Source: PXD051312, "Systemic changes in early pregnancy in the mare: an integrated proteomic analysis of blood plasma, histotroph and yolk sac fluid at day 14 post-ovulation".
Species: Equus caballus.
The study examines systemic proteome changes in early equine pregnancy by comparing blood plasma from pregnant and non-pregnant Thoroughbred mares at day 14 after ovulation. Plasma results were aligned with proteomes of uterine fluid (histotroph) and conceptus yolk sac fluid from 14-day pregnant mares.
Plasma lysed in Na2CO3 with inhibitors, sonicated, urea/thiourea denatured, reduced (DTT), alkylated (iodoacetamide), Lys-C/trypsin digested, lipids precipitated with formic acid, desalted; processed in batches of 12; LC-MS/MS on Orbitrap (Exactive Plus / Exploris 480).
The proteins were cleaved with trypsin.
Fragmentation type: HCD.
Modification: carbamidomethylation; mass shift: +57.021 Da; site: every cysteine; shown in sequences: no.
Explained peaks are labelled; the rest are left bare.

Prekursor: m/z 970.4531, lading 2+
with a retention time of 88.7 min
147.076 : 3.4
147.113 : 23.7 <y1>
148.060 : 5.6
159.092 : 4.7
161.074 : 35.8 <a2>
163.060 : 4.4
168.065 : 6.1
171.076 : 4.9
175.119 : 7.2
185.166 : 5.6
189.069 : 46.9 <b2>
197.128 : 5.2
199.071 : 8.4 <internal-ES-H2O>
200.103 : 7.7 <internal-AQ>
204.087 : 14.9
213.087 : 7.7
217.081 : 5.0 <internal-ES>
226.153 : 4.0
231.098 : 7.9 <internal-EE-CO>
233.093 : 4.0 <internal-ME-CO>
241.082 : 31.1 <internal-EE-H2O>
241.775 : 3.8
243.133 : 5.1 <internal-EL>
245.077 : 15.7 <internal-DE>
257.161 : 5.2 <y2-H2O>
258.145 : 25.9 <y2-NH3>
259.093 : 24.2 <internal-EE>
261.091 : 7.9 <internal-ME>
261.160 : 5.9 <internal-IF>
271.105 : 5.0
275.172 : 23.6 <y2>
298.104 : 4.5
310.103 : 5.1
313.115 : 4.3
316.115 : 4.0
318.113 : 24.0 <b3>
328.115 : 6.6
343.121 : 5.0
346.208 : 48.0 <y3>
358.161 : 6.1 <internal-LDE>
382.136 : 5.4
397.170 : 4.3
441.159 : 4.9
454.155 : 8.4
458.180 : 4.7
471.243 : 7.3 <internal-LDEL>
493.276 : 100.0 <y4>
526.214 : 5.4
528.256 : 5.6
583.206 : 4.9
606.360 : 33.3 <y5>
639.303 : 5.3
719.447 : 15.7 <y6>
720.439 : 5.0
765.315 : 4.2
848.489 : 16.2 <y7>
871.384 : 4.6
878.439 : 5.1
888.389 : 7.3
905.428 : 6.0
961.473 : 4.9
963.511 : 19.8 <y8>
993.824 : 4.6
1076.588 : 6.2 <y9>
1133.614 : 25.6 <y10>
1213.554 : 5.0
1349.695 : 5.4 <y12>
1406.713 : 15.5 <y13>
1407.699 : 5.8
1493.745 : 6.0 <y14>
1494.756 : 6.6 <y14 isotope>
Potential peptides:
1. GMEESGSEGLDELIFAQK (99%)
Explained intensity: 74%
Backbone bonds with an ion: 15 of 17
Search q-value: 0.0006
Order not fixed by the main ion series: G1-M2, S7-E8